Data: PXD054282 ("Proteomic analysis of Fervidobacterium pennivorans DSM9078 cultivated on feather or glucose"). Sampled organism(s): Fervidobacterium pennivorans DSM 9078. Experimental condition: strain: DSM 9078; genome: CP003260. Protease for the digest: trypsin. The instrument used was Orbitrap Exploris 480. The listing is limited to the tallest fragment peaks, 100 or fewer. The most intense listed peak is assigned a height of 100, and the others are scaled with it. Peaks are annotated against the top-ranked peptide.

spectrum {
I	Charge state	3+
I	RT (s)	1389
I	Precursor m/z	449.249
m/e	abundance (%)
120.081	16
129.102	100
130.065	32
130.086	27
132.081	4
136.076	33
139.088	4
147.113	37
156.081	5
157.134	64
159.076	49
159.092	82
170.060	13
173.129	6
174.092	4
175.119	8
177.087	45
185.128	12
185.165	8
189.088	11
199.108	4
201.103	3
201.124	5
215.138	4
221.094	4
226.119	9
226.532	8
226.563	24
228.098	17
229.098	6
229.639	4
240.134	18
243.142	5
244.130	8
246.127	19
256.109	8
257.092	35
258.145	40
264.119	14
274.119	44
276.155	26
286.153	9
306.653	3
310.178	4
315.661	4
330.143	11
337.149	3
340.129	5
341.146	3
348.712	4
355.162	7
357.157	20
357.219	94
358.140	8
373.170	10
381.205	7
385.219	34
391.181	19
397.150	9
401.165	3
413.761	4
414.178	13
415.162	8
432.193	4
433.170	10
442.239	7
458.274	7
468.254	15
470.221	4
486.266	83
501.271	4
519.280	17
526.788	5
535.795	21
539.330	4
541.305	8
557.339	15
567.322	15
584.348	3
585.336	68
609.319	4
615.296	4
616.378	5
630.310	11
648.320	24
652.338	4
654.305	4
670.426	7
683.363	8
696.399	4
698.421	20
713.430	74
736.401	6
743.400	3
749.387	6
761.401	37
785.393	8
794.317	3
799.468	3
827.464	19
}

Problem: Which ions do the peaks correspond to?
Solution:
mz,ion
129.102,y1-18
486.266,b4
585.336,b5
258.145,y2-18
147.113,y1
761.401,y6
385.219,b3
130.086,y1-17
276.155,y2
648.320,y5
535.795,b9^2
698.421,b6
391.181,y3
827.464,b7
519.280,y4
557.339,a5
567.322,b5-18
468.254,b4-18
630.310,y5-18
373.170,y3-18
670.426,a6
381.205,y6^2
458.274,a4
526.788,b9-18^2
501.271,y4-18
315.661,y5-18^2
799.468,a7
743.400,y6-18

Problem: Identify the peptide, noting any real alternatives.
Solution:
- RLDTVLEKDEK, confident

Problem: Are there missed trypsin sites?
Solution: 2 altogether: after R1 and K8.

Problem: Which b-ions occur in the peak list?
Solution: b3, b4, b5, b6, b7 and b9.

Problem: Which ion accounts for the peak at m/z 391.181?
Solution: m/z 391.181 is identified as y3, representing the last 3 residues (DEK), charge 1+.

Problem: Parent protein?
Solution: Lipid A core-O-antigen ligase-like enyme (Ferpe_0250, H9UA53), residues 913 to 923.